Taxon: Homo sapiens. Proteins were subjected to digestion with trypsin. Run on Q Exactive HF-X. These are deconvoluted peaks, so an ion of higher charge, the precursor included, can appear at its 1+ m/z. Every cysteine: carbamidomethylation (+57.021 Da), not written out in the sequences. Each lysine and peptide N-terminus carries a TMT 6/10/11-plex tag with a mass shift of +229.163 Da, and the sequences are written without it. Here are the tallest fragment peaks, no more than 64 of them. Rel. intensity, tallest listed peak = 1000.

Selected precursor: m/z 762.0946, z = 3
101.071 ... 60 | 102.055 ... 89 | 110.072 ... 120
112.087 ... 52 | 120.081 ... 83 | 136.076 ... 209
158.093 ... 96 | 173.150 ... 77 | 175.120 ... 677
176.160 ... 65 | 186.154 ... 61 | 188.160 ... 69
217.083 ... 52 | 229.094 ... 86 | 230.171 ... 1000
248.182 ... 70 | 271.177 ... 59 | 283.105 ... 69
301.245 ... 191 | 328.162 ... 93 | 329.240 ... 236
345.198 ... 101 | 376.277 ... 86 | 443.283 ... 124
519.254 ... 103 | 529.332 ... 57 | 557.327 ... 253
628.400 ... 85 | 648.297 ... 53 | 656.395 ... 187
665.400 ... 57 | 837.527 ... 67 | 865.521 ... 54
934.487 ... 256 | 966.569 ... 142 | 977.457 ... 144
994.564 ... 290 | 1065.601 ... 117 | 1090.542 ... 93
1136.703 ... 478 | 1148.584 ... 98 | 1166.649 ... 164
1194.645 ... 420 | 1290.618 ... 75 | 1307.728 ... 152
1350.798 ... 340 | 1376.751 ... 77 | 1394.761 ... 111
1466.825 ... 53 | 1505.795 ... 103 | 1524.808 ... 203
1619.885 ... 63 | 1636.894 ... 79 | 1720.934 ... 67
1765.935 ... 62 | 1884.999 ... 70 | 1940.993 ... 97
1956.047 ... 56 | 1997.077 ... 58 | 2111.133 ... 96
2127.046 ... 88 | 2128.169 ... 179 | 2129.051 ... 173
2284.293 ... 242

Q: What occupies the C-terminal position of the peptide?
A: It is arginine (R).

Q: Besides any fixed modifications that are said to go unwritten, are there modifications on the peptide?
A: The answer is no.

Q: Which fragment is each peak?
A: imm R-NH3 at 112.09 | imm Y at 136.08 | y1-NH3 at 158.09 | y1 at 175.12 | intact tag at 230.17 | y2-NH3 at 271.18 | a1 at 301.25 | int. NNV at 328.16 | b1 at 329.24 | b2 at 443.28 | a3 at 529.33 | b3 at 557.33 | a4 at 628.40 | b4 at 656.40 | y5 at 665.40 | b6 at 934.49 | y7 at 1136.70 | b8 at 1148.58 | y9 at 1350.80 | b10 at 1619.89 | b11 at 1720.93 | y14 at 1956.05 | b13 at 1997.08 | precursor at 2284.29

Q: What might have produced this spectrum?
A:
  VNNVYDVDNKTYLIR	firm